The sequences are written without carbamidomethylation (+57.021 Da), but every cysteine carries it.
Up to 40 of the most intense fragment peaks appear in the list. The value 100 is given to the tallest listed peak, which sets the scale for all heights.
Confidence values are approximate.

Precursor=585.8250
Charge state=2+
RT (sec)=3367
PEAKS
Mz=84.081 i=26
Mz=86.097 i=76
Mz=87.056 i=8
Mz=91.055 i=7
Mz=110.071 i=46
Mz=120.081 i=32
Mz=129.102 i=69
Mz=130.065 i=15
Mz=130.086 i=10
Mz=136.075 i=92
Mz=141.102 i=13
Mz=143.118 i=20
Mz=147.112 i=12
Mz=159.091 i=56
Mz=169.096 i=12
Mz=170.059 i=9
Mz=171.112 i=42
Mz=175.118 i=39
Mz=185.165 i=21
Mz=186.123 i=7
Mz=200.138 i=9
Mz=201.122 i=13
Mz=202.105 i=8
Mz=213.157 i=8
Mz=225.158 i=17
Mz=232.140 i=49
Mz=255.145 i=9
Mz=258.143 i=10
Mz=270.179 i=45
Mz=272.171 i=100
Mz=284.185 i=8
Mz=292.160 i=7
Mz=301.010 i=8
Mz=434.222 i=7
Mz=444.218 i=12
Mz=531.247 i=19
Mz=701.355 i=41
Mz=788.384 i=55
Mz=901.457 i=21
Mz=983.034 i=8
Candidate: GLVLSGLSPDGR (prob. 99%)
Mods: none
Chemical formula: C50H87N15O17
Explained intensity: 40%
From protein: CTP synthase (pyrG, A0A0K2GFH0)
Residues: 475-486
Protein's organism: Nitrospira moscoviensis
Fragment annotation:
- 86.097: imm(L/I)
- 143.118: a2
- 171.112: b2
- 175.118: y1
- 232.140: y2
- 258.143: internal LSG
- 270.179: b3
- 444.218: y4
- 531.247: y5
- 701.355: y7
- 788.384: y8
- 901.457: y9

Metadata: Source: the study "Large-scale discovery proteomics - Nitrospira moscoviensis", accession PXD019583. Species sampled: Nitrospira moscoviensis. Recorded for this sample: run type: fraction series; strain: M-1; genome: NZ_CP011801.1; material: cells; medium: NOB mineral salts medium with nitrite; setting: membrane bioreactor, steady state; extract: soluble protein fraction, high pH reversed-phase fractionated; fraction: high pH fraction 8. Peptides were generated by digestion with trypsin. Acquisition was done on Q Exactive.